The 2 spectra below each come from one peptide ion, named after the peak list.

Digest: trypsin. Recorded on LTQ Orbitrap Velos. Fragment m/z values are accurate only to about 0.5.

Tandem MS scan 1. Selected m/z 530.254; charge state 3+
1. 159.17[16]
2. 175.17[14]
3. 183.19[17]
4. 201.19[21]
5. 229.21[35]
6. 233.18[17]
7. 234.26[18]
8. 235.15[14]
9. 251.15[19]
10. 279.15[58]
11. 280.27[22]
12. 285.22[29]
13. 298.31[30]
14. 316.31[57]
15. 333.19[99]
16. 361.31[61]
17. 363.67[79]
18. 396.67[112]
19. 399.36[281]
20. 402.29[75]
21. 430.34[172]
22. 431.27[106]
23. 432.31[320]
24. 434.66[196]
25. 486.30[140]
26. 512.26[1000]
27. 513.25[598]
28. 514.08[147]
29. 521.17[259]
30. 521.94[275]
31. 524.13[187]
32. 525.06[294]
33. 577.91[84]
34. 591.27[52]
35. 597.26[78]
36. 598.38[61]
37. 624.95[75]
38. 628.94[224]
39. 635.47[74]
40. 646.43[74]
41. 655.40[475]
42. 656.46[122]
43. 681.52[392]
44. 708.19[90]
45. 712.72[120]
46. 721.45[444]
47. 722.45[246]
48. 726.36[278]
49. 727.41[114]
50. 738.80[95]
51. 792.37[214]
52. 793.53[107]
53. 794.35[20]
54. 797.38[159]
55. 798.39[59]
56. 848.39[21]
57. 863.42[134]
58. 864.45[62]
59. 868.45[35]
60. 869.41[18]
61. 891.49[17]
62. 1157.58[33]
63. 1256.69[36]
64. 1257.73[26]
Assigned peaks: 726.36 y5+, 363.67 y5++, 797.38 y6+ +A, 868.45 y7+ +A, 434.66 y7++, 721.45 b7+, 792.37 b8+ +A, 396.67 b8++, 863.42 b9+ +A, 432.31 b9++, 577.91 b11++ +YK, 708.19 b13++ +IM(ox), 722.45 b7+ M+1, 727.41 y5+ M+1, 793.53 b8+ M+1, 798.39 y6+ M+1, 864.45 b9+ M+1, 869.41 y7+ M+1
Best candidate: AMSSNETAAYKIM(ox)R
Certainty: fairly confident, 90%

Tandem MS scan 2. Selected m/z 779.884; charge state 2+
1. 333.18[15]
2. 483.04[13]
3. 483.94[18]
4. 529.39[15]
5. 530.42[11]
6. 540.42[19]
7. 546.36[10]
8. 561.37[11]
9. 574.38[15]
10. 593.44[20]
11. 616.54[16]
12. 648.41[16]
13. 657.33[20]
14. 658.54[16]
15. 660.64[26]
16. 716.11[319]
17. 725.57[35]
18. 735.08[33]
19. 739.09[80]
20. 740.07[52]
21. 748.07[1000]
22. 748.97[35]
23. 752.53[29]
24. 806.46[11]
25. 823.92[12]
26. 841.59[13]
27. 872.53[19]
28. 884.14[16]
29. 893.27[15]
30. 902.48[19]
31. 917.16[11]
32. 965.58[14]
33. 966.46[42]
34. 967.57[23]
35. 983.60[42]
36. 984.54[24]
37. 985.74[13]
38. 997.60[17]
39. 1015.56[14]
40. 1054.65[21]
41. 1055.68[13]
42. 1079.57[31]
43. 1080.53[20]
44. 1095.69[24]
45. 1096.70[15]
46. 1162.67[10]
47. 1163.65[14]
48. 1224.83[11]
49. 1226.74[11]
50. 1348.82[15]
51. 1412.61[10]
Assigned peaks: 966.46 b7+, 1079.57 b8+ +L, 967.57 b7+ M+1, 1080.53 b8+ M+1
Best candidate: M(ox)LREYQELM(ox)SVK
Certainty: fairly confident, 90%